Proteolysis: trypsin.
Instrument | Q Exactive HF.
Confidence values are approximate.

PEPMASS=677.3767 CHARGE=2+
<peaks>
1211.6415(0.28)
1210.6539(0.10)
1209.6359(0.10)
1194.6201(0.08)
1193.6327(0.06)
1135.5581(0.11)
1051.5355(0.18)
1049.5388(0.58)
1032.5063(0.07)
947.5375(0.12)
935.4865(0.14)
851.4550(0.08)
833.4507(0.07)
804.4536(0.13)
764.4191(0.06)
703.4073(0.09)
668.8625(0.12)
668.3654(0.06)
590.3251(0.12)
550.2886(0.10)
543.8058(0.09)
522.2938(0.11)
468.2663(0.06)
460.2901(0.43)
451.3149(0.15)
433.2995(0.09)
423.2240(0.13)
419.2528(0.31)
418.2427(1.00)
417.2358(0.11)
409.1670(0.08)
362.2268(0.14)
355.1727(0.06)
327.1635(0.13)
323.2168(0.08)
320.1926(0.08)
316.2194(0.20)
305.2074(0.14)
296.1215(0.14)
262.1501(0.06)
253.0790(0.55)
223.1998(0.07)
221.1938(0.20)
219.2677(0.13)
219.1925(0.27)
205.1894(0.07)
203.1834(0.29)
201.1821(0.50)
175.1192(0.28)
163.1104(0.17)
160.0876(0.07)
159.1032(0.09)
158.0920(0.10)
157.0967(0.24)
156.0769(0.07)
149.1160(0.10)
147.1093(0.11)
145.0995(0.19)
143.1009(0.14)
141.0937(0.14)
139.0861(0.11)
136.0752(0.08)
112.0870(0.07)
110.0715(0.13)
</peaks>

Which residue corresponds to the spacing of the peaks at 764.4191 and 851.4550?
Taking the difference yields 87.0359, in agreement with serine (S), residue mass 87.0320.

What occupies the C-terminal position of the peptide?
Arginine (R)

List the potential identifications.
(itraq8)-NMTISLQSR
Confidence in the match: firm

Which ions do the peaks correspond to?
419.2528 [b1], 175.1192 [y1], 935.4865 [y8], 804.4536 [y7], 668.8625 [precursor-NH3²⁺], 590.3251 [y5], 522.2938 [a2], 158.0920 [y1-NH3], 550.2886 [b2], 703.4073 [y6], 851.4550 [b5], 112.0870 [immonium R-NH3], 833.4507 [b5-H2O], 262.1501 [y2], 764.4191 [b4], 668.3654 [precursor-H2O²⁺]